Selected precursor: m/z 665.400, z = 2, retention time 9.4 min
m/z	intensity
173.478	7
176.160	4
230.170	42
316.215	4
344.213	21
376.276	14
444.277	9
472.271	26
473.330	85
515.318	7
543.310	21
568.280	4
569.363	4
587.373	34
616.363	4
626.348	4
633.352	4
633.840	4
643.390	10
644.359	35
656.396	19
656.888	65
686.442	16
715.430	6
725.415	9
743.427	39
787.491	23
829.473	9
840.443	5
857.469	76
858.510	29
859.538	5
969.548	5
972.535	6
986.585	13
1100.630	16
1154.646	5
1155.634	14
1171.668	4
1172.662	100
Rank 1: [+229.1629]-NQATVNPK[+229.1629]
P(correct): 99%
Modified residues: a TMT 6/10/11-plex tag on the N-terminus and a TMT 6/10/11-plex tag on K8
Elemental formula: C52[13C]8H102N14[15N]2O17
Monoisotopic mass: 1328.7818 Da
Intensity explained: 73%
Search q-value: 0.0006
Residues whose order the peaks leave open: none
Peak annotations:
173.478	7	?
176.160	4	?
230.170	42	whole tag
316.215	4	a1
344.213	21	b1
376.276	14	y1
444.277	9	a2
472.271	26	b2
473.330	85	y2
515.318	7	a3
543.310	21	b3
568.280	4	?
569.363	4	y3-H2O
587.373	34	y3
616.363	4	a4
626.348	4	b4-H2O
633.352	4	?
633.840	4	?
643.390	10	?
644.359	35	b4
656.396	19	precursor-H2O²⁺
656.888	65	precursor-NH3²⁺
686.442	16	y4
715.430	6	a5
725.415	9	b5-H2O
743.427	39	b5
787.491	23	y5
829.473	9	a6
840.443	5	b6-NH3
857.469	76	b6
858.510	29	?
859.538	5	?
969.548	5	?
972.535	6	?
986.585	13	y7
1100.630	16	?
1154.646	5	?
1155.634	14	?
1171.668	4	?
1172.662	100	?

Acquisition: The material is from Chlamydomonas reinhardtii. Sample conditions: material: extracellular vesicles from culture medium. Proteins were digested with trypsin. Setup: Orbitrap Fusion, HCD.